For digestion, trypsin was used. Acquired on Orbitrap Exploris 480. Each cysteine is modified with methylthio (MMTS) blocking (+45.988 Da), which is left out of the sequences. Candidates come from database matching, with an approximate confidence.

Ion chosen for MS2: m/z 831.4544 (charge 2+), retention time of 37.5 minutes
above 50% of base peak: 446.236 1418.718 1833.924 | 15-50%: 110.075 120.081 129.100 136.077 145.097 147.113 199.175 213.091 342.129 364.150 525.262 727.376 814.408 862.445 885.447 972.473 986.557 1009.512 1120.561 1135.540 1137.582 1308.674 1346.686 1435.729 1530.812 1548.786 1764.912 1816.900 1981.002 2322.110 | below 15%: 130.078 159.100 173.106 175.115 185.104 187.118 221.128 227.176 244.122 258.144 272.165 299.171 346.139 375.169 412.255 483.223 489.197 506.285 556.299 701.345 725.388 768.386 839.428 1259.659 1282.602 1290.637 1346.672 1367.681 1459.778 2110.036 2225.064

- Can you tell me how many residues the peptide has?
  Number of residues: 14.

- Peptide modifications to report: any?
  No, there is none to report.

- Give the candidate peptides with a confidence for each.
  ILQGLQFHTVSYQK
Reliability: very high, 99%

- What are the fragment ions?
  y1 = 147.113, y4 = 525.262, y6 = 725.388, y7 = 862.445, y8 = 1009.512, y9 = 1137.582, y12 = 1435.729, b2 = 227.176, b4 = 412.255, y2-17 = 258.144, y9-17 = 1120.561, y11-17 = 1290.637, y12-17 = 1418.718, y13-18 = 1530.812, int(LQG) = 299.171, F immonium = 120.081, Y immonium = 136.077

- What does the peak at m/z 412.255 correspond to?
  m/z 412.255 is labelled b4, which refers to the first 4 residues (ILQG), charge 1+.

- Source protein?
  Galectin-3-binding protein (EOD39_0064, A0A444UQF0, Acipenser ruthenus), residues 394 to 407; it is shared, with other genes numbering 1.

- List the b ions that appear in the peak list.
  b2 and b4.